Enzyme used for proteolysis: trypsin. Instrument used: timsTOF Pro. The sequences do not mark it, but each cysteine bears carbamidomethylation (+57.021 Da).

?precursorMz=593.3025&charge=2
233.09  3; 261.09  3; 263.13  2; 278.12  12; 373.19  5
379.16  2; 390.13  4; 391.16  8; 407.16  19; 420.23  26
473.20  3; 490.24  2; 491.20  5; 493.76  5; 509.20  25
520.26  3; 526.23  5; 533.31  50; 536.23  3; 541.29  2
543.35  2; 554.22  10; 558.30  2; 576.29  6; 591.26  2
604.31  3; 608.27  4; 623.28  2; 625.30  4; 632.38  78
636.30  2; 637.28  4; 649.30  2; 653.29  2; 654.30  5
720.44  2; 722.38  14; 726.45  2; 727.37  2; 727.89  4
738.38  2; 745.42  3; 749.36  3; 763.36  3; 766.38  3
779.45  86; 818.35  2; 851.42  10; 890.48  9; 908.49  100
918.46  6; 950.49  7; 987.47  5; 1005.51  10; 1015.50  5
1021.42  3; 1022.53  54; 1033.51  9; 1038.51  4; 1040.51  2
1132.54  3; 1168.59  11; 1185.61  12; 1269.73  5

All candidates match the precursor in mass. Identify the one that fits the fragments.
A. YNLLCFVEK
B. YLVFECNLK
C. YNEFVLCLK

C: YNEFVLCLK.

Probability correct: 99%
Labelled peaks:
m/z 261.09: b2-NH3
m/z 278.12: b2
m/z 373.19: internal VLC
m/z 379.16: a3
m/z 390.13: b3-NH3
m/z 407.16: b3
m/z 420.23: y3
m/z 520.26: internal FVLC
m/z 526.23: a4
m/z 533.31: y4
m/z 554.22: b4
m/z 625.30: a5
m/z 632.38: y5
m/z 653.29: b5
m/z 738.38: a6
m/z 749.36: b6-NH3
m/z 766.38: b6
m/z 779.45: y6
m/z 890.48: y7-H2O
m/z 908.49: y7
m/z 1005.51: y8-NH3
m/z 1022.53: y8